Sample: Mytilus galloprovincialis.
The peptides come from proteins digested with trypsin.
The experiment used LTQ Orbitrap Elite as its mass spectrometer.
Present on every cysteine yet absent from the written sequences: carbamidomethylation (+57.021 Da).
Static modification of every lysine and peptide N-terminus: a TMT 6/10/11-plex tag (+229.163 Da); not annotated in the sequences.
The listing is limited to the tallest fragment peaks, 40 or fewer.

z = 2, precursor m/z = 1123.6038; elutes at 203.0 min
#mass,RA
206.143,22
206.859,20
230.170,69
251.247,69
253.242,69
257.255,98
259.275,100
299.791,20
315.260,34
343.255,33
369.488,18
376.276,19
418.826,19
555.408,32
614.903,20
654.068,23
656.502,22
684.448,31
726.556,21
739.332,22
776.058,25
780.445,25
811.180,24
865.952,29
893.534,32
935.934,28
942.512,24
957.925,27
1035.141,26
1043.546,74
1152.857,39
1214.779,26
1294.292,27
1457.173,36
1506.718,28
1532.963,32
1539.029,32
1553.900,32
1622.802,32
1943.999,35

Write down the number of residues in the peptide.
Residues: 14.

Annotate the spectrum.
230.170 = cleaved tag; 315.260 = a1; 343.255 = b1; 376.276 = y1; 555.408 = b3; 684.448 = b4; 780.445 = y4; 893.534 = y5; 1043.546 = b7

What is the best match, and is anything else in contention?
IVLEDEDYFLFQEK (high)